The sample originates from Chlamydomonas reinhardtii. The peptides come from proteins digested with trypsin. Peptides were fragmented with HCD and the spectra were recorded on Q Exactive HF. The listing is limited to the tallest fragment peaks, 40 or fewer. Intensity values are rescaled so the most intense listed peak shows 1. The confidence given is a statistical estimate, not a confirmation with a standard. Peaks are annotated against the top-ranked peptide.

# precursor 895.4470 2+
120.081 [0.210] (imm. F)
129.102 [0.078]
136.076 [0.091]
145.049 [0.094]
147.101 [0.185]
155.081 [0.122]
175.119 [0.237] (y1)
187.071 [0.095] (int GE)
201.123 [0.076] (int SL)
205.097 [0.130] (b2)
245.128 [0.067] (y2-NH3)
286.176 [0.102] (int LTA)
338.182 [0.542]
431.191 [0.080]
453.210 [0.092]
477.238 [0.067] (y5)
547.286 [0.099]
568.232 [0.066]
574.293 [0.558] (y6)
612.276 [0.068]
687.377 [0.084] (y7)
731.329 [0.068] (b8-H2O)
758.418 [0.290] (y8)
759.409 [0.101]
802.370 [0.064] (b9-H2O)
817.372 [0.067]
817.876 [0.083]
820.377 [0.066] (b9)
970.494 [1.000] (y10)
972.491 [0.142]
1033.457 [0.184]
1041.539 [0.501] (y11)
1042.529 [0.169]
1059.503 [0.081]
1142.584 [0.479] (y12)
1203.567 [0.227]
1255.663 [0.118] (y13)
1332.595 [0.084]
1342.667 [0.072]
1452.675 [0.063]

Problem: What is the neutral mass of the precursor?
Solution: The neutral mass is 1788.879 Da, from (m/z − 1.00728) × 2.

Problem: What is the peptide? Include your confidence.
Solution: FGEGGSLTAPDALPSAGSR
Posterior probability: 0.90

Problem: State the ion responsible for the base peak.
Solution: The signal at m/z 970.494 is annotated y10: the last 10 residues (PDALPSAGSR), charge 1+.

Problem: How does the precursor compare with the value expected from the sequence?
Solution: The calculated m/z equals 895.4394; accordingly, the error equals +8.5 ppm.

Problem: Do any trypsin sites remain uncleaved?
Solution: None present.